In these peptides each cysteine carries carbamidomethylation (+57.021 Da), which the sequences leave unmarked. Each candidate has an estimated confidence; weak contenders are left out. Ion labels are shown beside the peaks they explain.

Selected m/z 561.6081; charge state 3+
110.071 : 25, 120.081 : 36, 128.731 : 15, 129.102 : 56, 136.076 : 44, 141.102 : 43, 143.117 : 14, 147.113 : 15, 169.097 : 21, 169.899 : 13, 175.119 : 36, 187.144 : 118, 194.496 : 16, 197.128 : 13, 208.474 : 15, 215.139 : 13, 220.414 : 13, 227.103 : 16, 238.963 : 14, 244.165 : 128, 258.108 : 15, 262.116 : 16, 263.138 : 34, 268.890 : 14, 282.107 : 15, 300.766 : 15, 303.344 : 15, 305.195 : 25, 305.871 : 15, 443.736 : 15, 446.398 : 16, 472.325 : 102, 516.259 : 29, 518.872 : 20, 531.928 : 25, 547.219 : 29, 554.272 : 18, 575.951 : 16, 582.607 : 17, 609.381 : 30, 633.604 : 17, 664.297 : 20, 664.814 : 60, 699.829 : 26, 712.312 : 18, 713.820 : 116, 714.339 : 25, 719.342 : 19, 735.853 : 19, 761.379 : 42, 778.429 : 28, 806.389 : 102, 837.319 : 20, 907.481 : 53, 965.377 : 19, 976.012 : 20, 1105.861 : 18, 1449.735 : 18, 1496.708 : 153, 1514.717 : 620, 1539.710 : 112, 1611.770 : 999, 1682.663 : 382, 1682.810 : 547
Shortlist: unknown
Measured neutral mass: 1681.802 Da

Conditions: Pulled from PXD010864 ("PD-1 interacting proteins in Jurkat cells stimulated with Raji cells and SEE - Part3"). Taxonomy: Homo sapiens. Conditions of this sample: strain: Jurkat T cells with Raji B cells; material: cell lysate; extract: Strep-Tactin affinity purification of PD-1 complexes. Digestion: trypsin. Instrument for these spectra: Orbitrap Fusion Lumos. Charge deconvolution was applied to those fragments whose charge was readable.